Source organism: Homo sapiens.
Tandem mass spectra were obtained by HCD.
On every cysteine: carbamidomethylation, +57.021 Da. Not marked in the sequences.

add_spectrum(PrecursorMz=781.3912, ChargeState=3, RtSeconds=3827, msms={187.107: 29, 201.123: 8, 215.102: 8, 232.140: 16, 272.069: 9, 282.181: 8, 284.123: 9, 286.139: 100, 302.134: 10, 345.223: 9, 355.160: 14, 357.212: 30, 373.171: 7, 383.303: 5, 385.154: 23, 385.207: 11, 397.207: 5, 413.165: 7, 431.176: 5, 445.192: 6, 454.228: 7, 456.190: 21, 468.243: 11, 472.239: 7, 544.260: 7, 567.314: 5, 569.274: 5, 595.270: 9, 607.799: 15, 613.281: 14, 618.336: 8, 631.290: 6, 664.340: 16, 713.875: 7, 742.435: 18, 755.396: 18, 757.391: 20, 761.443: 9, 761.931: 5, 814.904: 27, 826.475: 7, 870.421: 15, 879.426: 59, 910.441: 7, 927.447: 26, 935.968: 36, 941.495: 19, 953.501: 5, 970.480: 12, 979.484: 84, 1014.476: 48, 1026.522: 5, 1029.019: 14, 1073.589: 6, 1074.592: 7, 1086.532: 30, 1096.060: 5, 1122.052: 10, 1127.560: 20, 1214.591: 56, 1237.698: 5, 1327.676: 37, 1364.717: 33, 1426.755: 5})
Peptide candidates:
1) VADVSIEDSVISLSGDHCIIGR - 0.99
Calculated mass: 2341.1584 Da
Explained intensity: 75%
Bonds covered: 19 of 21
Source protein: Superoxide dismutase [Cu-Zn] (SOD1, P00441)
Residues: 95-116
Residues the ladder does not order: C18-I19, G21-R22
Annotated peaks:
* 232.140 = y2
* 345.223 = y3
* 618.336 = y5
* 755.396 = y6
* 870.421 = y7
* 927.447 = y8
* 1014.476 = y9
* 1127.560 = y10
* 1214.591 = y11
* 607.799 = y11++
* 1327.676 = y12
* 664.340 = y12++
* 1426.755 = y13
* 713.875 = y13++
* 757.391 = y14++
* 814.904 = y15++
* 879.426 = y16++
* 935.968 = y17++
* 979.484 = y18++
* 1029.019 = y19++
* 1086.532 = y20++
* 1122.052 = y21++
* 286.139 = b3
* 385.207 = b4
* 472.239 = b5
* 970.480 = y18-H2O++
* 454.228 = b5-H2O
* 567.314 = b6-H2O
* 357.212 = a4
* 187.107 = int VS
* 201.123 = int SI
* 215.102 = int DV
* 284.123 = int DVS-H2O
* 302.134 = int DVS
* 373.171 = int ADVS
* 431.176 = int EDSV
* 445.192 = int SIED